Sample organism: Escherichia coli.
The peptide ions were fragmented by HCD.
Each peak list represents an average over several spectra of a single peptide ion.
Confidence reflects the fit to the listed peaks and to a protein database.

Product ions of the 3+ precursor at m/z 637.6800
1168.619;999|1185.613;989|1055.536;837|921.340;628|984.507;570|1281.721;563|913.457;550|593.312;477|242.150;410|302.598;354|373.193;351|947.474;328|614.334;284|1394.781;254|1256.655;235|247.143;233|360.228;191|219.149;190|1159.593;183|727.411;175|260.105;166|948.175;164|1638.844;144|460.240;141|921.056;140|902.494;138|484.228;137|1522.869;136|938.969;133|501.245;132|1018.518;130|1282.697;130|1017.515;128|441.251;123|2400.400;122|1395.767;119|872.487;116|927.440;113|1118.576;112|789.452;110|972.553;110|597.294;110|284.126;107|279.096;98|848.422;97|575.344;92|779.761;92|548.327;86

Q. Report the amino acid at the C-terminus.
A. Lysine, K.

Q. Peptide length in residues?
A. It contains 17 residues.

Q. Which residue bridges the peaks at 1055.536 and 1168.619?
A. Delta = 113.083; match: leucine or isoleucine (L/I) (residue mass 113.084).

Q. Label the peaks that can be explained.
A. 460.240 [y4] | 913.457 [y8] | 984.507 [y9] | 1055.536 [y10] | 1168.619 [y11] | 1281.721 [y12] | 1394.781 [y13] | 1522.869 [y14] | 242.150 [b2] | 484.228 [y9-NH3^2] | 1395.767 [y13 isotope]

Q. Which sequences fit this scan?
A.
  LQM[Oxidation]QLIIAAPENISPEK (confident, 99%)